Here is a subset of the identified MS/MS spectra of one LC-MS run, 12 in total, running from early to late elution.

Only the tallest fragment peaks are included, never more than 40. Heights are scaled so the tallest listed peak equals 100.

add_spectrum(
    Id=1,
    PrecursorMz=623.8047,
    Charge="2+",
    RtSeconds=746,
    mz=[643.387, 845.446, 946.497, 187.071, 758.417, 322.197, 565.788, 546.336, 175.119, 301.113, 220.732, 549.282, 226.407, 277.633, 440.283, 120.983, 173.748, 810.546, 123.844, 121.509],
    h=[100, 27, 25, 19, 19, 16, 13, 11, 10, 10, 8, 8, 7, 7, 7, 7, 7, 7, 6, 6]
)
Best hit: GGGETSDPAATKR
Assignment confidence: 0.99
Measured neutral mass: 1245.595 Da
Peaks accounted for: {"175.119": "y1", "187.071": "int. GE", "301.113": "b4", "322.197": "y6^2", "546.336": "y5", "643.387": "y6", "758.417": "y7", "845.446": "y8", "946.497": "y9"}

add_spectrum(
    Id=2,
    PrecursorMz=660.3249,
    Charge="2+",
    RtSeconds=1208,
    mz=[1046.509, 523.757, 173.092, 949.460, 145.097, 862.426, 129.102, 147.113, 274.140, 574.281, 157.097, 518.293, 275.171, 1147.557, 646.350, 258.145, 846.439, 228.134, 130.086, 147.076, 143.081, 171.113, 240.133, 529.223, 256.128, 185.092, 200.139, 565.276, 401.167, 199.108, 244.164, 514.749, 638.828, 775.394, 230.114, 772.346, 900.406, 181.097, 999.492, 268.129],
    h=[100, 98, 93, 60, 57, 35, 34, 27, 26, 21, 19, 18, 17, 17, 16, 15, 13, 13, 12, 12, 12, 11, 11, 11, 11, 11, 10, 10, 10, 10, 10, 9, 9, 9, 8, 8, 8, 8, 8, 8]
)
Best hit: TATPSSEQGSVQK
Assignment confidence: 0.99
Measured neutral mass: 1318.635 Da
Peaks accounted for: {"129.102": "y1-18", "130.086": "y1-17", "145.097": "a2", "147.113": "y1", "157.097": "int. PS-28", "171.113": "int. TP-28", "173.092": "b2", "181.097": "int. TP-18", "185.092": "int. PS", "199.108": "int. TP", "200.139": "int. VQ-28", "228.134": "int. VQ", "256.128": "b3-18", "258.145": "y2-17", "274.140": "b3", "275.171": "y2", "401.167": "int. PSSE", "514.749": "y10-18^2", "518.293": "y5", "523.757": "y10^2", "529.223": "int. PSSEQ", "565.276": "y11-18^2", "574.281": "y11^2", "646.350": "y6", "775.394": "y7", "862.426": "y8", "949.460": "y9", "1046.509": "y10", "1147.557": "y11"}

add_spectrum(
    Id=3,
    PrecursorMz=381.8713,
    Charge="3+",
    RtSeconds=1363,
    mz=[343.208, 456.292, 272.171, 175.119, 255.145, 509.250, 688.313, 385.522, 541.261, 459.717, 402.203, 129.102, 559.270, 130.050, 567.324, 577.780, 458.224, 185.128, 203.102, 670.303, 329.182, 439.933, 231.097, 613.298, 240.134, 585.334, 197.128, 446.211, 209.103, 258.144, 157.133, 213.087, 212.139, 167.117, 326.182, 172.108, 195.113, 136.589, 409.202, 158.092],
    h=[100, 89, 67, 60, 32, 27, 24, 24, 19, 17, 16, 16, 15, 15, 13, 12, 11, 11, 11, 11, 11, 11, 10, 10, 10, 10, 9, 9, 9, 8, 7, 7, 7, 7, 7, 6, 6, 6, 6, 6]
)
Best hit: KEAETEIAPR
Assignment confidence: 0.99
Measured neutral mass: 1142.592 Da
Peaks accounted for: {"136.589": "y2^2", "157.133": "int. IA-28", "158.092": "y1-17", "172.108": "y3^2", "175.119": "y1", "185.128": "int. IA", "203.102": "int. ET-28", "213.087": "int. ET-18", "231.097": "int. ET", "240.134": "b2-18", "255.145": "y2-17", "258.144": "b2", "272.171": "y2", "326.182": "y3-17", "329.182": "b3", "343.208": "y3", "456.292": "y4", "458.224": "b4", "541.261": "b5-18", "559.270": "b5", "567.324": "y5-18", "585.334": "y5", "670.303": "b6-18", "688.313": "b6"}

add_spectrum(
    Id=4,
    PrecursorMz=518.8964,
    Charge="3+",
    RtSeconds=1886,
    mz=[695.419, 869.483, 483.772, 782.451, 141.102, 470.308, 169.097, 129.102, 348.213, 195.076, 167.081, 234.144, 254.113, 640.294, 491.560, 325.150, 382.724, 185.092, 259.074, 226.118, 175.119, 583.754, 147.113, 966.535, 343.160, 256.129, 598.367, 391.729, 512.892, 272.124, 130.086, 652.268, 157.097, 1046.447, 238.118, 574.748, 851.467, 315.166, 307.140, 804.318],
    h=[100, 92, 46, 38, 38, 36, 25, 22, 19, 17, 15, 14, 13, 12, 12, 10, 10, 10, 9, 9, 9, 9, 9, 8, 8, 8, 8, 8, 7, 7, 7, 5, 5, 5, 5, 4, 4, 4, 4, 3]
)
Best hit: QM[Oxidation]LEMEREEESK
Assignment confidence: 0.90
Measured neutral mass: 1553.667 Da
Peaks accounted for: {"129.102": "y1-18", "130.086": "y1-17", "147.113": "y1", "234.144": "y2", "259.074": "b2-17", "512.892": "parent-18^3", "574.748": "y9-18^2", "583.754": "y9^2", "640.294": "y10^2", "652.268": "b10-18^2", "1046.447": "b8-17"}
Likely also present: APSSPQPVVR, charge 2, m/z 519.29; its peaks: b2 169.097, y1 175.119, b3 256.129, b4 343.160, y4 470.308, y5 598.367, y6 695.419, y7 782.451, y8 869.483, y9 966.535

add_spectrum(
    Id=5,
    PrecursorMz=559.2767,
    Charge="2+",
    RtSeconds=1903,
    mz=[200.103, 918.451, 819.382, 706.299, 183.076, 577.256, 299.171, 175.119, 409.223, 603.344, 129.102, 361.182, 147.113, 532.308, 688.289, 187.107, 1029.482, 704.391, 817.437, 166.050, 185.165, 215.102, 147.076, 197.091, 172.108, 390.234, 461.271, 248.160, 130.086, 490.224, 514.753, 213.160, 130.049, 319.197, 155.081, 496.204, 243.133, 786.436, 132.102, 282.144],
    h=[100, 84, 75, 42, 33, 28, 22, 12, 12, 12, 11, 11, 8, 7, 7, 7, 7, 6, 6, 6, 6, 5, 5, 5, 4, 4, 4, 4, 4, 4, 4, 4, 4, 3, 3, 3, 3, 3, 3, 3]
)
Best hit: AQVLESEGER
Assignment confidence: 0.99
Measured neutral mass: 1116.539 Da
Peaks accounted for: {"172.108": "a2", "175.119": "y1", "183.076": "b2-17", "185.165": "int. VL-28", "200.103": "b2", "213.160": "int. VL", "243.133": "int. LE", "282.144": "b3-17", "299.171": "b3", "361.182": "y3", "490.224": "y4", "514.753": "y9-18^2", "577.256": "y5", "688.289": "y6-18", "706.299": "y6", "819.382": "y7", "918.451": "y8", "1029.482": "y9-17"}

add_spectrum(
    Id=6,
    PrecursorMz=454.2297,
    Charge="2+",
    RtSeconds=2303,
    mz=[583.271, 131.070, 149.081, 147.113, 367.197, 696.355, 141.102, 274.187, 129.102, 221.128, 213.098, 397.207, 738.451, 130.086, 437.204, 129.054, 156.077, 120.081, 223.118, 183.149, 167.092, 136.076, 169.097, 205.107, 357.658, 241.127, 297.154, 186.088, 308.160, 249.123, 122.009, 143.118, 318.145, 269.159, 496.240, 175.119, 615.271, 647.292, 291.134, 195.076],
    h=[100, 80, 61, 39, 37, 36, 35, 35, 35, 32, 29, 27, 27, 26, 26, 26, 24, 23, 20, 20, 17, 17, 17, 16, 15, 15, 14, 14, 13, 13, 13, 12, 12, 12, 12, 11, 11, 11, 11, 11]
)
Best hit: NPLSEGYK
Assignment confidence: 0.99
Measured neutral mass: 906.445 Da
Peaks accounted for: {"129.102": "y1-18", "130.086": "y1-17", "136.076": "immonium Y", "147.113": "y1", "195.076": "b2-17", "308.160": "b3-17", "367.197": "y3", "397.207": "y7^2", "496.240": "y4", "583.271": "y5", "696.355": "y6"}

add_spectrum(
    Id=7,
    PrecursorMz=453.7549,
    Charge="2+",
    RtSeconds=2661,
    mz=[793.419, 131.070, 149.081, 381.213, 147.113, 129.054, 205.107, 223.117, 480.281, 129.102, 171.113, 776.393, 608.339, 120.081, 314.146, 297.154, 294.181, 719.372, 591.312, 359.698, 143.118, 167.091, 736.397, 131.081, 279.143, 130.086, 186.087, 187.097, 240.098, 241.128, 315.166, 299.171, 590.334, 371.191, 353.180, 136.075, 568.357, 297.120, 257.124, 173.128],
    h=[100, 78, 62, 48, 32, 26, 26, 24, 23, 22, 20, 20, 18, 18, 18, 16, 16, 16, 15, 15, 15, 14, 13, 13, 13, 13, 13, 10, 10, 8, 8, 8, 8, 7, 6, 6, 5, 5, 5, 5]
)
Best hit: LGQQVSFK
Assignment confidence: 0.99
Measured neutral mass: 905.495 Da
Peaks accounted for: {"120.081": "immonium F", "129.102": "y1-18", "130.086": "y1-17", "143.118": "a2", "147.113": "y1", "171.113": "b2", "186.087": "int. GQ", "257.124": "int. QQ", "294.181": "y2", "297.154": "int. QVS-18", "299.171": "b3", "314.146": "int. GQQ", "315.166": "int. QVS", "359.698": "y6-18^2", "381.213": "y3", "480.281": "y4", "590.334": "y5-18", "591.312": "y5-17", "608.339": "y5", "719.372": "y6-17", "736.397": "y6", "776.393": "y7-17", "793.419": "y7"}

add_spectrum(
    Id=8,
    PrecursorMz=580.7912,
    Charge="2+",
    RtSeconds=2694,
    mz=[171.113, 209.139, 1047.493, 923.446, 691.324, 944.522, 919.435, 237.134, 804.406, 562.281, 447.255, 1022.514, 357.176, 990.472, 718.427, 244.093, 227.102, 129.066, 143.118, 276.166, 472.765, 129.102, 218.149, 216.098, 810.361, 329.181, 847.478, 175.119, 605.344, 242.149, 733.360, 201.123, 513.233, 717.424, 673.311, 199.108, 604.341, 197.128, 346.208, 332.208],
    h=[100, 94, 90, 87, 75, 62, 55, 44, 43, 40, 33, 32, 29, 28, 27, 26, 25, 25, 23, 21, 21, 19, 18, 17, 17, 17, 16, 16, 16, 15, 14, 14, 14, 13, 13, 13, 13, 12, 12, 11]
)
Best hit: LGADLEDTQAK
Assignment confidence: 0.99
Measured neutral mass: 1159.568 Da
Peaks accounted for: {"129.066": "int. GA", "129.102": "y1-18", "143.118": "a2", "171.113": "b2", "201.123": "y2-17", "218.149": "y2", "242.149": "b3", "244.093": "int. GAD", "329.181": "y3-17", "346.208": "y3", "357.176": "b4", "447.255": "y4", "562.281": "y5", "673.311": "y6-18", "691.324": "y6", "804.406": "y7", "919.435": "y8", "990.472": "y9", "1047.493": "y10"}

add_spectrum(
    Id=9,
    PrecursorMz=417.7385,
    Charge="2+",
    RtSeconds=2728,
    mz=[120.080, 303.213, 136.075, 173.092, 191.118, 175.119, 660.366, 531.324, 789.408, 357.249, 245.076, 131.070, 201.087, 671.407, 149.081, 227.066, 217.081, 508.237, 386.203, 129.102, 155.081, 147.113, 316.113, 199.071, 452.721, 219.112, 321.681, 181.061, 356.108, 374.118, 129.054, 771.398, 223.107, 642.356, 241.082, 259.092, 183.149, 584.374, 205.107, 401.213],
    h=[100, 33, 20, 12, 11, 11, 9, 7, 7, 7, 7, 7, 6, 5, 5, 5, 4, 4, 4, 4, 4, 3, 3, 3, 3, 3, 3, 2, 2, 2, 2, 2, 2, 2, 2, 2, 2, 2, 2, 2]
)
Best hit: YSNLPIK
Assignment confidence: 0.90
Measured neutral mass: 833.462 Da
Peaks accounted for: {"129.102": "y1-18", "136.075": "immonium Y", "147.113": "y1", "223.107": "a2", "357.249": "y3", "584.374": "y5", "671.407": "y6"}

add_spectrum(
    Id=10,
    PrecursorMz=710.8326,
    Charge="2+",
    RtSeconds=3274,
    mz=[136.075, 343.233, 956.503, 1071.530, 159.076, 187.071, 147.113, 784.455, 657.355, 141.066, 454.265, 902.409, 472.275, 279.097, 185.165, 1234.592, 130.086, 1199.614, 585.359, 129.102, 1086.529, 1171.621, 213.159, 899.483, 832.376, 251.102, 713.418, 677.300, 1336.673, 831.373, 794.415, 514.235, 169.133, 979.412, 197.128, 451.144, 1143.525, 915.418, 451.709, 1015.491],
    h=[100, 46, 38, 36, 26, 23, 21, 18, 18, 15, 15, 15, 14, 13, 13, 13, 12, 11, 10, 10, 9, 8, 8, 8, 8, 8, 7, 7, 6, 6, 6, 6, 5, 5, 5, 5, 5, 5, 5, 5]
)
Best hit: GEYDGDAQIEPVK
Assignment confidence: 0.99
Measured neutral mass: 1419.651 Da
Peaks accounted for: {"129.102": "y1-18", "130.086": "y1-17", "136.075": "immonium Y", "147.113": "y1", "159.076": "a2", "169.133": "int. PV-28", "187.071": "b2", "197.128": "int. PV", "251.102": "int. YD-28", "279.097": "int. YD", "343.233": "y3", "451.144": "int. YDGD", "454.265": "y4-18", "472.275": "y4", "585.359": "y5", "713.418": "y6", "784.455": "y7", "899.483": "y8", "956.503": "y9", "1071.530": "y10", "1234.592": "y11"}
Likely also present: RDQNYPGAIAIHHPNVAEK, charge 3, m/z 710.70; its peaks: b4 514.235, y6 657.355, b5 677.300, y7 794.415, b7 831.373, b8 902.409, b9 1015.491, b10 1086.529, b11 1199.614, b12 1336.673

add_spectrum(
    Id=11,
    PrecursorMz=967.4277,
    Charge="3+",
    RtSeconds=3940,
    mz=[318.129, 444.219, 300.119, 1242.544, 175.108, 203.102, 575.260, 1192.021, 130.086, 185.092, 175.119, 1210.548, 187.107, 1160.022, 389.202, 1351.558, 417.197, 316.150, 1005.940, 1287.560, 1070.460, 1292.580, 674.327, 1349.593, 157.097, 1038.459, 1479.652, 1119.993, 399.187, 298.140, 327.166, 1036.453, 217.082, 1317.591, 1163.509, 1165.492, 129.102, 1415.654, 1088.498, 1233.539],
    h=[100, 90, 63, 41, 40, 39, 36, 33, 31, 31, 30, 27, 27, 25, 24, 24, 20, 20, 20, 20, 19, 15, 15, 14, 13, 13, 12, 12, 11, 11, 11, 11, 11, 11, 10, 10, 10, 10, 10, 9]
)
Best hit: TTDVTGSVESVETDKGEETNM[Oxidation]VMPGDR
Assignment confidence: 0.99
Measured neutral mass: 2899.261 Da
Peaks accounted for: {"175.108": "a2", "175.119": "y1", "185.092": "b2-18", "187.107": "int. SV", "203.102": "b2", "217.082": "int. TD", "298.140": "int. TDV-18", "300.119": "b3-18", "316.150": "int. TDV", "318.129": "b3", "389.202": "a4", "399.187": "b4-18", "417.197": "b4", "444.219": "y4", "575.260": "b6", "674.327": "y6", "1005.940": "y18^2", "1036.453": "y9", "1038.459": "y19-64^2", "1070.460": "y19^2", "1119.993": "y20^2", "1160.022": "y22-64^2", "1163.509": "b22^2", "1165.492": "y10", "1192.021": "y22^2", "1210.548": "y23-64^2", "1233.539": "y23-18^2", "1242.544": "y23^2", "1287.560": "y12-64", "1317.591": "y25-64^2", "1349.593": "y25^2", "1351.558": "y12", "1415.654": "y13-64", "1479.652": "y13"}

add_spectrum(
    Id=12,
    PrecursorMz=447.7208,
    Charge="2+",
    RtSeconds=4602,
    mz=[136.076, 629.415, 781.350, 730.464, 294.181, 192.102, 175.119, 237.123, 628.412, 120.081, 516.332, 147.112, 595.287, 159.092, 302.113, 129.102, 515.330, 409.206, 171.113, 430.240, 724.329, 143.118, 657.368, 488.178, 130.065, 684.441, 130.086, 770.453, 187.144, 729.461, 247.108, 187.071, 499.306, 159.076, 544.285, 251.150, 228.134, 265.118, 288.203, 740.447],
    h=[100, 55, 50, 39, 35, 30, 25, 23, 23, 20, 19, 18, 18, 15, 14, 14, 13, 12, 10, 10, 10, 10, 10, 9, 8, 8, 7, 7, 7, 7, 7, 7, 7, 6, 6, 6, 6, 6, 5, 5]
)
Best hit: LGEWDFK
Assignment confidence: 0.99
Measured neutral mass: 893.427 Da
Peaks accounted for: {"120.081": "immonium F", "129.102": "y1-18", "130.086": "y1-17", "143.118": "a2", "147.112": "y1", "159.092": "immonium W", "171.113": "b2", "294.181": "y2", "409.206": "y3", "488.178": "int. GEWD", "595.287": "y4", "724.329": "y5", "781.350": "y6"}

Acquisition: Species: Marchantia polymorpha. Proteolysis: trypsin. Instrument: Orbitrap Exploris 480; fragmentation: HCD.